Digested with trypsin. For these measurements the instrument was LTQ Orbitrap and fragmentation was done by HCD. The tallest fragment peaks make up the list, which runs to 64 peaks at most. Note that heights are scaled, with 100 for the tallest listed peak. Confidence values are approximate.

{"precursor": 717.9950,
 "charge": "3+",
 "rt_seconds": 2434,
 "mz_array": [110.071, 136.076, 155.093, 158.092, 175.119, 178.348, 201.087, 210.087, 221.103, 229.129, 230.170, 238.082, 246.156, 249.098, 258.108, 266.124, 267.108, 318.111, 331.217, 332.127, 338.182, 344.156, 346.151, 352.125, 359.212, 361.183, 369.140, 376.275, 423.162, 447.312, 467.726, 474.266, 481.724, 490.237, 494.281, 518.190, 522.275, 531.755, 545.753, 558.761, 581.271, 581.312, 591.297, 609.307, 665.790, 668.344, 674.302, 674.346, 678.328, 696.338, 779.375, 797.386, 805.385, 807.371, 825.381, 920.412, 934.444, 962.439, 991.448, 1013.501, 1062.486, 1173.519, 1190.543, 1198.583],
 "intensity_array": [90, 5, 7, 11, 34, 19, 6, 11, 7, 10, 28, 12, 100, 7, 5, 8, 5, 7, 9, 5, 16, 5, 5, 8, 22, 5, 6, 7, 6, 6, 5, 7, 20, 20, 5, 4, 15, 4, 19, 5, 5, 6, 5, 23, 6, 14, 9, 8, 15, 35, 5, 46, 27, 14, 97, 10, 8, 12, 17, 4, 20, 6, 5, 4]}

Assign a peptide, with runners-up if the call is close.
[+229.1629]-EYSSEHQAADMAEIDAR
Posterior probability: 99%
Other possibilities: none close

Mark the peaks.
  110.071 H immonium
  136.076 Y immonium
  158.092 y1-NH3
  175.119 y1
  201.087 int AE
  229.129 y2-NH3
  230.170 whole tag
  246.156 y2
  249.098 int EH-H2O
  258.108 int AAD
  266.124 int HQ
  267.108 int EH
  318.111 int ADM
  331.217 a1
  332.127 int MAE
  344.156 y3-NH3
  359.212 b1
  361.183 y3
  474.266 y4
  481.724 b6^2
  494.281 a2
  522.275 b2
  545.753 b7^2
  581.271 b8^2
  581.312 a3
  591.297 b3-H2O
  609.307 b3
  665.790 b10-NH3^2
  668.344 a4
  674.302 b10^2
  674.346 y6
  678.328 b4-H2O
  696.338 b4
  797.386 a5
  805.385 y7
  807.371 b5-H2O
  825.381 b5
  920.412 y8
  934.444 a6
  962.439 b6
  991.448 y9
  1062.486 y10
  1173.519 y11-NH3
  1190.543 y11